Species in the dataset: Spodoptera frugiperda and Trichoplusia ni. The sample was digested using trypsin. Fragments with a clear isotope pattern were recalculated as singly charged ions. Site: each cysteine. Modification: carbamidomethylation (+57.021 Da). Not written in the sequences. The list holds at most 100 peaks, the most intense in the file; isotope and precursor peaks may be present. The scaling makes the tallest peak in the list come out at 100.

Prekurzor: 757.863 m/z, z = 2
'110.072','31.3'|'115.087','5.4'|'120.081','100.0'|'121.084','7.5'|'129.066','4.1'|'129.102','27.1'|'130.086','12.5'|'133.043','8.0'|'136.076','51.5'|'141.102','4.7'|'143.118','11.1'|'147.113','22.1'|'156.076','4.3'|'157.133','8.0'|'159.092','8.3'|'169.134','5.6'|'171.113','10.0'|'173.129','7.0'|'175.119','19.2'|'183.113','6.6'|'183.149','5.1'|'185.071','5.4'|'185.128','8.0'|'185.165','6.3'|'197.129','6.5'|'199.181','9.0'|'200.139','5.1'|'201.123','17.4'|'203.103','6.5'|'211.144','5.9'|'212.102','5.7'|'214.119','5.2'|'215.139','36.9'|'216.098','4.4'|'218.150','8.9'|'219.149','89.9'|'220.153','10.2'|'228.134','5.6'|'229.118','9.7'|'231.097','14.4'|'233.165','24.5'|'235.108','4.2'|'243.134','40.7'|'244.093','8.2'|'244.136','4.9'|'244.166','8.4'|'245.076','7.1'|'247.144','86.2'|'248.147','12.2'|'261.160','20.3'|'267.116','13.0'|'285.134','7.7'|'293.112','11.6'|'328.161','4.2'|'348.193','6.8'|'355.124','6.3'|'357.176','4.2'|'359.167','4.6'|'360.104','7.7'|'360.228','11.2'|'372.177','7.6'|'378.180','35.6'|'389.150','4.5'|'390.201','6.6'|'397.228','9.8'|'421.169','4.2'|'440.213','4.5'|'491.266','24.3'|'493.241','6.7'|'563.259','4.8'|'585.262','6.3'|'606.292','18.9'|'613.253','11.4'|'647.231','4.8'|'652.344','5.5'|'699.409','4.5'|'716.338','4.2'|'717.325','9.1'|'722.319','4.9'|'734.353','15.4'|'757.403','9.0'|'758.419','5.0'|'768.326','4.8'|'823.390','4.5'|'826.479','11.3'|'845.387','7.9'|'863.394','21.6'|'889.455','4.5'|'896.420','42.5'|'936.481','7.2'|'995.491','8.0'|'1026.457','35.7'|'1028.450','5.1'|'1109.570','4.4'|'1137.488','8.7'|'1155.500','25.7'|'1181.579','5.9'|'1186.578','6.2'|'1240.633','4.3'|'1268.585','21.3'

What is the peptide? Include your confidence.
  VFLEYEQDLCAK, probability 99%

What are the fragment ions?
| m/z | ion |
|---|---|
| 120.081 | imm(F) |
| 121.084 | imm(F) isotope |
| 129.102 | y1-H2O |
| 130.086 | y1-NH3 |
| 133.043 | imm(C(cam)) |
| 136.076 | imm(Y) |
| 147.113 | y1 |
| 200.139 | y2-H2O |
| 201.123 | y2-NH3 |
| 215.139 | int. LE-CO |
| 216.098 | int. QD-CO |
| 218.150 | y2 |
| 219.149 | a2 |
| 220.153 | a2 isotope |
| 229.118 | int. DL |
| 233.165 | int. FL-CO |
| 243.134 | int. LE |
| 244.093 | int. QD |
| 244.136 | int. LE isotope |
| 247.144 | b2 |
| 248.147 | b2 isotope |
| 261.160 | int. FL |
| 293.112 | int. EY |
| 357.176 | int. QDL |
| 359.167 | y6-NH3^2+ |
| 360.228 | b3 |
| 378.180 | y3 |
| 389.150 | int. DLC |
| 390.201 | int. FLE |
| 491.266 | y4 |
| 606.292 | y5 |
| 716.338 | y6-H2O |
| 717.325 | y6-NH3 |
| 734.353 | y6 |
| 845.387 | y7-H2O |
| 863.394 | y7 |
| 1026.457 | y8 |
| 1137.488 | y9-H2O |
| 1155.500 | y9 |
| 1268.585 | y10 |

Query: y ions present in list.
y1, y2, y3, y4, y5, y6, y7, y8, y9 and y10.

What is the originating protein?
Sorting nexin-6 isoform X1 (LOC118280197, A0A9R0F2C1, Spodoptera frugiperda), residues 190 to 201 (other genes whose proteins hold it: 2).